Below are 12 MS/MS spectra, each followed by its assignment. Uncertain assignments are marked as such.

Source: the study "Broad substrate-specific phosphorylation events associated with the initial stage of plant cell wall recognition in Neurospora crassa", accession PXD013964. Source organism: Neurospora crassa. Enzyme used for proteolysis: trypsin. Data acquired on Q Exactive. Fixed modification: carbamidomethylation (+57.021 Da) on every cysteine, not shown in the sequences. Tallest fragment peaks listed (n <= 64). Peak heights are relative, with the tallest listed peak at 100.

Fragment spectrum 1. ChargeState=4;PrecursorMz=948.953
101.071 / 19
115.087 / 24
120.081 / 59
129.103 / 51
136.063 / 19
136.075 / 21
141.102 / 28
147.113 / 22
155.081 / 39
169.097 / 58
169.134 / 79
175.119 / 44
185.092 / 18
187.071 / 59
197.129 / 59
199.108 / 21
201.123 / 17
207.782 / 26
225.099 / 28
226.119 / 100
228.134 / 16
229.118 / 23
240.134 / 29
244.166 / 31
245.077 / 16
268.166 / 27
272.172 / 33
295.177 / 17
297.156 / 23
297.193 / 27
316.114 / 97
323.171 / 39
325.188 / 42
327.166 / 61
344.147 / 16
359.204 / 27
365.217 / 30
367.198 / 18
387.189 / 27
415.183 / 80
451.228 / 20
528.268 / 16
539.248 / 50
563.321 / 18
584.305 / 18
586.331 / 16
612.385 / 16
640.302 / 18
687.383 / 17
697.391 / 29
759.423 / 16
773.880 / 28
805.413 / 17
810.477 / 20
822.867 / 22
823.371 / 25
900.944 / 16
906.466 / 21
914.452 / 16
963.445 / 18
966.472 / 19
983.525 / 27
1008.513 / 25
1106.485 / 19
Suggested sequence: no peptide assigned

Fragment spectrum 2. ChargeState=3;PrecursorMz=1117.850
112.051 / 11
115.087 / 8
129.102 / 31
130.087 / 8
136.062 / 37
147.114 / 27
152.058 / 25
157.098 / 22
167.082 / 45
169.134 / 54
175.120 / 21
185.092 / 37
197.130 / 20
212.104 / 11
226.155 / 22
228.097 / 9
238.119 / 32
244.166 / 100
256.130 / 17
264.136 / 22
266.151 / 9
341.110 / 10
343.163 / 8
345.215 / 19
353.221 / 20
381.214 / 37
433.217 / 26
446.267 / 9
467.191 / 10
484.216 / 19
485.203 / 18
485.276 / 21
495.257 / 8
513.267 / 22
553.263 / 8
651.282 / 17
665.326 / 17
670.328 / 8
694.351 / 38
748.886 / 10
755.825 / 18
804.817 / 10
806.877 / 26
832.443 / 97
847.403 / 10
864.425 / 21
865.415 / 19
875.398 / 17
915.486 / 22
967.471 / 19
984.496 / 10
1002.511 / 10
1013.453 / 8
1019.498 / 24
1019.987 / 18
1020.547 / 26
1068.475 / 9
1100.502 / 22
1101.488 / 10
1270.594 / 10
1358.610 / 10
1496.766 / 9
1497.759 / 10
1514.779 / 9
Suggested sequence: LSSAAGEMQPNGSGAPSPVPSASGLST(ph)PTSTTTPK via the M+1 peak - moderate, 75%; or LSSAAGEMQPN(deam)GSGAPSPVPSASGLST(ph)PTSTTTPK - very weak, 15%
A deamidated peptide is hard to tell from a heavier isotope of the unmodified one.
Peaks accounted for (top candidate):
y1-H2O: 129.102
y1-NH3: 130.087
y1: 147.114
y2-H2O: 226.155
internal APS-H2O: 238.119
y2: 244.166
internal APS: 256.130
internal PSAS: 343.163
y3: 345.215
internal PSPV: 381.214
y4: 446.267
internal PNGSGA: 484.216
internal PSASGL: 513.267
y16++: 806.877
y8: 832.443
y17-H2O++: 847.403
b9: 875.398
y9-H3PO4: 915.486
y10-H3PO4: 1002.511
y9: 1013.453
b11-H2O: 1068.475
y10: 1100.502
y12: 1270.594
b15: 1358.610
y16-H3PO4: 1514.779

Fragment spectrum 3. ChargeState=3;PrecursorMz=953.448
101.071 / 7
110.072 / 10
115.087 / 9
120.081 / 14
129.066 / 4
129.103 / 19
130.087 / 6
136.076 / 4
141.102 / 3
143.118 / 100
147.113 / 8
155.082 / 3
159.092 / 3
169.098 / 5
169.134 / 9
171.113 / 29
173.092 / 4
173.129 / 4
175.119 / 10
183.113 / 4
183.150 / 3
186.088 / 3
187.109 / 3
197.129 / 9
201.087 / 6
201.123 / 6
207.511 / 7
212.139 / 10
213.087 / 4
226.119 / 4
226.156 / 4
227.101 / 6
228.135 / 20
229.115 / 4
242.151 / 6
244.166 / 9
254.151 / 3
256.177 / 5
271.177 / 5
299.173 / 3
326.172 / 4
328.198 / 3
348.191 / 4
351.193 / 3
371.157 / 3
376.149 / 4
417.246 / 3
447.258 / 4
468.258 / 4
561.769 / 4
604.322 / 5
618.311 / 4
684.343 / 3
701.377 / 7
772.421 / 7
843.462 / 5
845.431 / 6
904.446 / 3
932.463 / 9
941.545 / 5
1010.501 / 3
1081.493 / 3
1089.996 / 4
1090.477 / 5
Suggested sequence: AESTVSGQRHS(ph)ISFTSGLSGSPPGAGFR via the M+1 peak - very weak, 25%; or AESTVS(ph)GQRHSISFTSGLSGSPPGAGFR via the M+1 peak - very weak, 20%; or AES(ph)TVSGQRHSISFTSGLSGSPPGAGFR via the M+1 peak - very weak, 20%; or AEST(ph)VSGQRHSISFTSGLSGSPPGAGFR via the M+1 peak - very weak, 20%
Same sequence; the site is what is uncertain.
Peaks accounted for (top candidate):
imm. Q: 101.071
imm. H: 110.072
imm. F: 120.081
a2: 173.092
y1: 175.119
b2: 201.087
y7++: 351.193
b4-H2O: 371.157
b11-H3PO4++: 561.769
y6: 604.322
b12-H3PO4++: 618.311
y7-NH3: 684.343
y7: 701.377
y9: 845.431
y10: 932.463

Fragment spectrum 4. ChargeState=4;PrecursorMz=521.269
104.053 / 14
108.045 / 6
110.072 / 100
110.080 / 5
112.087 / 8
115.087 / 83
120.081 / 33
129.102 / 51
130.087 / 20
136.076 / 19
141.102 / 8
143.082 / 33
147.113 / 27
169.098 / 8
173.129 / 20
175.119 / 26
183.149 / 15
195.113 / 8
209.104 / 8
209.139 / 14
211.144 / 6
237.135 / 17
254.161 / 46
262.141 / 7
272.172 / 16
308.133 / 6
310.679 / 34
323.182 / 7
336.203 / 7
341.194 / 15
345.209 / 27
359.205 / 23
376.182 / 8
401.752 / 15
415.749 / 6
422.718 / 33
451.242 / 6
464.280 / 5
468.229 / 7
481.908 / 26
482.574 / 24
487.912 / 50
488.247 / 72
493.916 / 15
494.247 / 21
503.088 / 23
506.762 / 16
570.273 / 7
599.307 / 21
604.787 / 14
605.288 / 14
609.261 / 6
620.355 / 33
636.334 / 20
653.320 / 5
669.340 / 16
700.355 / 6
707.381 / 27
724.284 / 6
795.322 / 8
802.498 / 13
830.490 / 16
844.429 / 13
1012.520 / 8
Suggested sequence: AAPSRPLS(ph)PLPAHALFNDK - strong, 85%; or AAPS(ph)RPLSPLPAHALFNDK - very weak, 5%
Same sequence; the site is what is uncertain.
Molecular formula: C91H145N26O28P
Calculated mass: 2081.0459 Da
Cleavage: one end was not made by the enzyme
Peaks accounted for (top candidate):
imm. H: 110.072
imm. R-NH3: 112.087
a2: 115.087
imm. F: 120.081
y1-H2O: 129.102
y1-NH3: 130.087
b2: 143.082
y1: 147.113
y2: 262.141
internal PSR-H2O: 323.182
internal PSR: 341.194
y3: 376.182
y7++: 422.718
y9++: 506.762
y5: 636.334
y6: 707.381
y7: 844.429
y9: 1012.520

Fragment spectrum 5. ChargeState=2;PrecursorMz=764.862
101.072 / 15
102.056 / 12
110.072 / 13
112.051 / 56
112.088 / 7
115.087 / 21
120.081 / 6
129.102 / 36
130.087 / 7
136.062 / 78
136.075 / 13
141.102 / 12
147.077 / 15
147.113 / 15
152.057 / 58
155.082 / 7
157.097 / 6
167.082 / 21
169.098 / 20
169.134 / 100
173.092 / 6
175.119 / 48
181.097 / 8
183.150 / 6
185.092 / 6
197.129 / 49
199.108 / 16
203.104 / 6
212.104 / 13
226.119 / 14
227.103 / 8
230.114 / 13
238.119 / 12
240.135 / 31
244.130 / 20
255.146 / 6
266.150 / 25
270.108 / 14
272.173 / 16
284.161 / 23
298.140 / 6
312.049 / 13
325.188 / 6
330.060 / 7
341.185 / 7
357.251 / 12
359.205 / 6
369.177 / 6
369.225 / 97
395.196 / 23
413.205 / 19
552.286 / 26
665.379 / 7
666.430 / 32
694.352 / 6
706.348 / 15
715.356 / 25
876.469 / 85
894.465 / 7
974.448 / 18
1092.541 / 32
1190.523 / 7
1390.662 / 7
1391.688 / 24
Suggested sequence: AAPVSEPNLGGS(ph)PPR - moderate, 80%
Peaks accounted for:
imm. E: 102.056
imm. R-NH3: 112.088
a2: 115.087
y1: 175.119
b3: 240.135
y2-NH3: 255.146
internal PVS-H2O: 266.150
y2: 272.173
internal PVS: 284.161
internal PNL: 325.188
y3: 369.225
internal PVSE: 413.205
y6-H3PO4: 552.286
y7-H3PO4: 665.379
y9-H3PO4: 876.469
y9: 974.448
y11-H3PO4: 1092.541
y11: 1190.523

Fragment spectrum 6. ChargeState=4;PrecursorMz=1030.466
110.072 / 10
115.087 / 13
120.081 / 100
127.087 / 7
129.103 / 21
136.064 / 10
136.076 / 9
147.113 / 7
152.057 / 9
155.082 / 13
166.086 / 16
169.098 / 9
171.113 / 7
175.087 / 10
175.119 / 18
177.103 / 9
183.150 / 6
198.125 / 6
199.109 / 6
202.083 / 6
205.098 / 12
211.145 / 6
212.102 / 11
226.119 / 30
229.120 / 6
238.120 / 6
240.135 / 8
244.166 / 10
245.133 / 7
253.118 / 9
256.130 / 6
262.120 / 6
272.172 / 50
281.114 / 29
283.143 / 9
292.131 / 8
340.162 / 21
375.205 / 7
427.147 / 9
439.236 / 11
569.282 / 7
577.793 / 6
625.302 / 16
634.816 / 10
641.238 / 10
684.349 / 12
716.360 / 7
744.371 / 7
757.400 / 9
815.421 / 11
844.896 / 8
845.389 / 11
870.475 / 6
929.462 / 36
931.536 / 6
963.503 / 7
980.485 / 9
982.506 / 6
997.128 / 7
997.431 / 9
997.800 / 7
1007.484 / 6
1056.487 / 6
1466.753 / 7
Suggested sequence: VRNPNYANPQNVVPSNSGPGPNGPPPPNAMMHFNNS(ph)PR via the M+2 peak - strong, 90%
Molecular formula: C173H263N56O56PS2
Calculated mass: 4115.8633 Da
Peaks accounted for:
imm. H: 110.072
b2-NH3++: 120.081
imm. Y: 136.076
y1: 175.119
b3-NH3++: 177.103
internal GPG: 212.102
y2: 272.172
internal ANP: 283.143
internal NPQ: 340.162
y5-H3PO4: 569.282
b10++: 577.793
b11++: 634.816
b12++: 684.349
y6-H3PO4: 716.360
b6: 744.371
b7: 815.421
y15-H3PO4++: 844.896
b8: 929.462
b13: 1466.753

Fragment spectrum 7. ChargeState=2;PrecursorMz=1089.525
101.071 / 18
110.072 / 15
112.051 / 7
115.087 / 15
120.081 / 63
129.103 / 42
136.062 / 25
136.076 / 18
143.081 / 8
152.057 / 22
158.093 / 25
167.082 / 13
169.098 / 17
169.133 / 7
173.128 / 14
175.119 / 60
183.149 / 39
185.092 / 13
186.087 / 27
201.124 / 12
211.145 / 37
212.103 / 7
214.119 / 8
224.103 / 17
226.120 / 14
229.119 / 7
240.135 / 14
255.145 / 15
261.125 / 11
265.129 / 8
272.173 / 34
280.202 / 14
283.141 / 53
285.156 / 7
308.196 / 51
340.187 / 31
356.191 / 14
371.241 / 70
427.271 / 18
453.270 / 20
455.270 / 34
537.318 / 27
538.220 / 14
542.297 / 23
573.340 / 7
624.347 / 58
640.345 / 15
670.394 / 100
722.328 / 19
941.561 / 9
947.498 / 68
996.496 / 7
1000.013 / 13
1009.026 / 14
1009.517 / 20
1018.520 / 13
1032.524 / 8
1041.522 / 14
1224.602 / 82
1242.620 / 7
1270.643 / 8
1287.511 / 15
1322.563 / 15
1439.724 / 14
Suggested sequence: NAPPLFSKPSGPFDSPS(ph)PVR via the M+1 peak - strong, 85%
Molecular formula: C96H146N25O31P
Calculated mass: 2176.0354 Da
Peaks accounted for:
imm. F: 120.081
a2: 158.093
internal PS-H2O: 167.082
internal AP: 169.098
y1: 175.119
internal PL-CO: 183.149
internal PS: 185.092
b2: 186.087
internal PL: 211.145
a3: 255.145
b3-H2O: 265.129
b3: 283.141
internal PPL: 308.196
y3: 371.241
y5-H3PO4: 537.318
internal PPLFS: 542.297
internal PLFSK: 573.340
y6-H3PO4: 624.347
b6: 640.345
internal PPLFSK: 670.394
y6: 722.328
y18-H3PO4++: 947.498
y18++: 996.496
y12-H3PO4: 1224.602
y12: 1322.563
y14-H3PO4: 1439.724

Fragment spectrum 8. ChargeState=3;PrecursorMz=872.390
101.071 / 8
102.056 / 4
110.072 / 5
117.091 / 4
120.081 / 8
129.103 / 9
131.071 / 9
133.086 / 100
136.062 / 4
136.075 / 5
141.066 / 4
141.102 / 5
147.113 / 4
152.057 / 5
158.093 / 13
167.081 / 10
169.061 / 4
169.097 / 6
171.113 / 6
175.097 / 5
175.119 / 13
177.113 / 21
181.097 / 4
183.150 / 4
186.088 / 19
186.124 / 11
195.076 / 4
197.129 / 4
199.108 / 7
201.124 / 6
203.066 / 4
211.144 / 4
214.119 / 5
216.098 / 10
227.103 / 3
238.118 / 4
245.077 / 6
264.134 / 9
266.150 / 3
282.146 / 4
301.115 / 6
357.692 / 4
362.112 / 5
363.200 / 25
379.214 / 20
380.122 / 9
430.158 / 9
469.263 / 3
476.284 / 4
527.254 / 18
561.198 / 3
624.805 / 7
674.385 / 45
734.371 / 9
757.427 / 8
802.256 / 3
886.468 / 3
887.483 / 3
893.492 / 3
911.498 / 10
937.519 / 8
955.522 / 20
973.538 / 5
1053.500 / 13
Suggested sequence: NADEMGDSVSDLSQLPTT(ph)PTISTR - strong, 90%
Molecular formula: C103H172N29O46PS
Calculated mass: 2614.1470 Da
Peaks accounted for:
imm. Q: 101.071
imm. E: 102.056
a2: 158.093
b2-NH3: 169.061
y1: 175.119
b2: 186.088
b3: 301.115
internal PTT(ph)-H2O: 362.112
y3: 363.200
y7-H3PO4++: 379.214
internal PTT(ph): 380.122
b4: 430.158
y4: 476.284
y9++: 527.254
b5: 561.198
y6: 674.385
y7-H3PO4: 757.427
y9-H3PO4: 955.522
y9: 1053.500

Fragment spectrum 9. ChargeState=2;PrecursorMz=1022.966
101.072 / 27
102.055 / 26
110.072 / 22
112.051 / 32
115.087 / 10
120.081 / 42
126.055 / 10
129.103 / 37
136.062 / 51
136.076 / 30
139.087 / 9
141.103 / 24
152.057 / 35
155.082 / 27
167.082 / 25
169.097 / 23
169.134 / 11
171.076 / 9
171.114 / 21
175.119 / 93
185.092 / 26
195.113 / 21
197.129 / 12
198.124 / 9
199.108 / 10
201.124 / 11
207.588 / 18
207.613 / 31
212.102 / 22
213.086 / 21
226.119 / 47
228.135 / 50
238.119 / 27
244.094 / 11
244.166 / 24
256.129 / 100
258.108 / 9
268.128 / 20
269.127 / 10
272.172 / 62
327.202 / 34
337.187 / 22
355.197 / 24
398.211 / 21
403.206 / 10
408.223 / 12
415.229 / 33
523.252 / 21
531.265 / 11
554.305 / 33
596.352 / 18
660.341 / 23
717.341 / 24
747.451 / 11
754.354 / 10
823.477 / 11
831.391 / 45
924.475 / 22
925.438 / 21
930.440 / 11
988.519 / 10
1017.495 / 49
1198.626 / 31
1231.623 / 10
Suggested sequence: S(ph)SVVADSSTLSVNWQNNR via the M+1 peak - weak, 45%; or SSVVADS(ph)STLSVNWQNNR via the M+1 peak - very weak, 20%; or SS(ph)VVADSSTLSVNWQNNR via the M+1 peak - very weak, 15%; or SSVVADSS(ph)TLSVNWQNNR via the M+1 peak - very weak, 10%
Same sequence; the site is what is uncertain.
Peaks accounted for (top candidate):
imm. Q: 101.072
y1: 175.119
b3-H3PO4: 256.129
b4-H3PO4: 355.197
y3: 403.206
y4: 531.265
y5: 717.341
y6: 831.391
y7: 930.440
y8: 1017.495
y10: 1231.623

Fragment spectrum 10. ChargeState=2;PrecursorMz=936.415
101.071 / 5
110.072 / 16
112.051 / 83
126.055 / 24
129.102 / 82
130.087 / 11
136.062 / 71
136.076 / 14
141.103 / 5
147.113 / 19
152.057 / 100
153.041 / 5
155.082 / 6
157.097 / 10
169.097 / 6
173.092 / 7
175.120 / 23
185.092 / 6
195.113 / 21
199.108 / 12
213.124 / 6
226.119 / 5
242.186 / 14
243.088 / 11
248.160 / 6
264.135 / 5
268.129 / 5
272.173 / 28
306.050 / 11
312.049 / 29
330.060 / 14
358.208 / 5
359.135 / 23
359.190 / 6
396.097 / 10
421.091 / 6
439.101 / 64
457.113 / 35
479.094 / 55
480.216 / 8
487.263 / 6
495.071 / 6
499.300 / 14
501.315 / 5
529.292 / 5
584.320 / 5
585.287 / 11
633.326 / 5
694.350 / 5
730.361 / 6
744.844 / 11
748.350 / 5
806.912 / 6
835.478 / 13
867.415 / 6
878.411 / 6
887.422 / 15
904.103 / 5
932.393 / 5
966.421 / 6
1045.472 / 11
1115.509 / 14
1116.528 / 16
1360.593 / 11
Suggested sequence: ATLKDEALS(ph)DQEDQTK - strong, 90%
Molecular formula: C73H123N20O35P
Calculated mass: 1870.8197 Da
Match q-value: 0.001
Cleavage: one end was not made by the enzyme
Peaks accounted for:
imm. Q: 101.071
y1-H2O: 129.102
y1-NH3: 130.087
y1: 147.113
b2-H2O: 155.082
b2: 173.092
y2: 248.160
y3-H2O: 358.208
y3-NH3: 359.190
b5: 529.292
y13-H3PO4++: 744.844
y6: 748.350
p-H3PO4++: 887.422
y8-H3PO4: 932.393
y9-H3PO4: 1045.472
y10-H3PO4: 1116.528
y12-H3PO4: 1360.593

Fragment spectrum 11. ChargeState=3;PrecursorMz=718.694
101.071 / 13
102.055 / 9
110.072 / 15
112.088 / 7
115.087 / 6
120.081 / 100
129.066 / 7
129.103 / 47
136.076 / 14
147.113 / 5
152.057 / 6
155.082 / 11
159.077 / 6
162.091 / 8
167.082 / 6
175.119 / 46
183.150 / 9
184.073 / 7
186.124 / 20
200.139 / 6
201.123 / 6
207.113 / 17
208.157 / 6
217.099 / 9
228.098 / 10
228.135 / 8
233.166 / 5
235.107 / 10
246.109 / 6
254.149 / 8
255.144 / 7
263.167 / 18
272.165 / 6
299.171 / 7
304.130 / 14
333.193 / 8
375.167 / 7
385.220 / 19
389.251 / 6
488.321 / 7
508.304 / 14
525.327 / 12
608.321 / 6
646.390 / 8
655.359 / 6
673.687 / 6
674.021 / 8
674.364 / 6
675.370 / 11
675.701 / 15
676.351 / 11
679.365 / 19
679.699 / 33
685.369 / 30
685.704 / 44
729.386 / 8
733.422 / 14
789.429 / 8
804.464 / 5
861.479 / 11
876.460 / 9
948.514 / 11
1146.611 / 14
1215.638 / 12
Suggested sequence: RIDQYLSS(ph)SQQIQPPRR via the M+2 peak - weak, 45%; or RIDQYLSSS(ph)QQIQPPRR via the M+2 peak - very weak, 30%
Same sequence; the site is what is uncertain.
Peaks accounted for (top candidate):
imm. Q: 101.071
imm. R-NH3: 112.088
imm. Y: 136.076
y1: 175.119
y4++: 263.167
b3: 385.220
y4-NH3: 508.304
y4: 525.327
p-H3PO4+++: 685.369
p-H3PO4+++ M+1: 685.704
b6: 789.429
b7: 876.460

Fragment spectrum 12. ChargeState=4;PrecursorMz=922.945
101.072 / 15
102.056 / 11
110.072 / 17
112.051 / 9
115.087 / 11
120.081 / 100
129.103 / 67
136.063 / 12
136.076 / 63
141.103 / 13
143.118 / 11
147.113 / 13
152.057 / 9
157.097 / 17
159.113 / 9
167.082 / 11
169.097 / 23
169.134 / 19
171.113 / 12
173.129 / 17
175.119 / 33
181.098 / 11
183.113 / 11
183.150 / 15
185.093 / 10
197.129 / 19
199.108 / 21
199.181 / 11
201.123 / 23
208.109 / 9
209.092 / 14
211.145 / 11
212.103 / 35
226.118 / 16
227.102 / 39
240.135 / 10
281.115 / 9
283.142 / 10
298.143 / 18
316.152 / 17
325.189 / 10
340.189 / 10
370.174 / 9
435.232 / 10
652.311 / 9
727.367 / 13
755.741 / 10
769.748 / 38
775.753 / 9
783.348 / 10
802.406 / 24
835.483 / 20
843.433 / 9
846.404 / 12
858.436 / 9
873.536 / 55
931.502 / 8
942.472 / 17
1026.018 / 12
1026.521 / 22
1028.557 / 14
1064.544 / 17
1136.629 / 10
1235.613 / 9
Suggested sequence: none found